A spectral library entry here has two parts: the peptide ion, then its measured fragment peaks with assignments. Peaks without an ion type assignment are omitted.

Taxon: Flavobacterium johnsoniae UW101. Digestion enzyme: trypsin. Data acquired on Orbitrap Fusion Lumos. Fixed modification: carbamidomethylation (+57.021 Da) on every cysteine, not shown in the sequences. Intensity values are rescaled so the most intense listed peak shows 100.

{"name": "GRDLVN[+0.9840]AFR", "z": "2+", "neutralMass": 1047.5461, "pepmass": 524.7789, "masses": [120.080,158.092,175.118,197.102,214.129,262.151,305.161,312.129,329.155,393.223,487.756,508.249,541.308,607.320,656.334,720.399,727.370,835.426,846.438,874.440], "heights": [55,13,49,19,8,13,10,22,19,98,9,20,13,15,100,23,25,41,21,19], "label": ["imm(F)","y(1)-NH3+","y(1)+","b(2)-NH3+","b(2)+","b(5)-H2O++","y(2)-NH3+","b(3)-NH3+","b(3)+","y(3)+","y(8)-NH3++","y(4)+","b(5)+","y(5)+","b(6)+","y(6)+","b(7)+","y(7)+","a(8)+","b(8)+"]}
Estimated probability: 0.99